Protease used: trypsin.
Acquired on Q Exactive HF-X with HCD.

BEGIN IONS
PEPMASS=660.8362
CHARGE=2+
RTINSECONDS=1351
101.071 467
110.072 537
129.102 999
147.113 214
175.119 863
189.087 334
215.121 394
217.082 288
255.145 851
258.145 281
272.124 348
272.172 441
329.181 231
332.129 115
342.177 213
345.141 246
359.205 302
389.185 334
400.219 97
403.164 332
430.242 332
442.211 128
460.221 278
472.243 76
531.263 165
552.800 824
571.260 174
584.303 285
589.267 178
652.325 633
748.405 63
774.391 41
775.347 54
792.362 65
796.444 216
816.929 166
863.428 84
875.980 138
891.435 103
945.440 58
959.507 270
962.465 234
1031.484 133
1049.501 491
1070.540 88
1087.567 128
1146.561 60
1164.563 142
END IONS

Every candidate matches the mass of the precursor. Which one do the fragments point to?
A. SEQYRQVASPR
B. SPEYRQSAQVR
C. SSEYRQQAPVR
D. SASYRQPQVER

A, namely SEQYRQVASPR.

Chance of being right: 0.99
Fragment ions:
175.119 → y1
272.172 → y2
359.205 → y3
430.242 → y4
552.800 → y9++
217.082 → b2
345.141 → b3
792.362 → b6
891.435 → b7
962.465 → b8
1049.501 → b9
1146.561 → b10
255.145 → y2-NH3
342.177 → y3-NH3
796.444 → y7-NH3
959.507 → y8-NH3
1087.567 → y9-NH3
945.440 → b8-NH3
1031.484 → b9-H2O
189.087 → a2
652.325 → precursor-NH3++
258.145 → int. VAS
101.071 → Q immonium